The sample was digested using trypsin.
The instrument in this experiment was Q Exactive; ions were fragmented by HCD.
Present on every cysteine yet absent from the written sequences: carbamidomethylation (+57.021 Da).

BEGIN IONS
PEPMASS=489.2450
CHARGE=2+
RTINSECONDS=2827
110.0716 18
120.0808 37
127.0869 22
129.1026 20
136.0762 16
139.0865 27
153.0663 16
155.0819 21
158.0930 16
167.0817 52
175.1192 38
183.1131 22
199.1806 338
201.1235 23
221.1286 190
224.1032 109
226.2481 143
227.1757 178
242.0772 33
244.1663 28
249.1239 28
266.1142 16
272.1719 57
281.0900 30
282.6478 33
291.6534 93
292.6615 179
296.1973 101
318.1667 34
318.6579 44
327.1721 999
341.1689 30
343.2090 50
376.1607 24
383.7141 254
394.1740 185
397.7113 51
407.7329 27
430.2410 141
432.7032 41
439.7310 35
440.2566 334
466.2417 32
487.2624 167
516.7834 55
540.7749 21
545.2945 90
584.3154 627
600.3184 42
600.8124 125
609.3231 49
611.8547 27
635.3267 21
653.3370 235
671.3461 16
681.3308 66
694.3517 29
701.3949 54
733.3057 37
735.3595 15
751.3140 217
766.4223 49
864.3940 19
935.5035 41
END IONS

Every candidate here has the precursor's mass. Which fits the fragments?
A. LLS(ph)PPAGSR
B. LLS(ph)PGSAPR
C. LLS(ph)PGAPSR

(B)
Per candidate, the matched b and y ions number 10 for A, 13 for B and 11 for C.

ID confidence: secure
Peaks accounted for:
m/z 127.0869: internal PG-CO
m/z 155.0819: internal PG
m/z 158.0930: y1-NH3
m/z 175.1192: y1
m/z 199.1806: a2
m/z 227.1757: b2
m/z 272.1719: y2
m/z 281.0900: internal LS(ph)
m/z 292.6615: y6^2
m/z 296.1973: b3-H3PO4
m/z 327.1721: y7-H3PO4^2
m/z 343.2090: y3
m/z 376.1607: y7^2
m/z 383.7141: y8-H3PO4^2
m/z 394.1740: b3
m/z 430.2410: y4
m/z 432.7032: y8^2
m/z 440.2566: p-H3PO4^2
m/z 487.2624: y5
m/z 584.3154: y6
m/z 653.3370: y7-H3PO4
m/z 733.3057: y7-H2O
m/z 751.3140: y7
m/z 766.4223: y8-H3PO4
m/z 864.3940: y8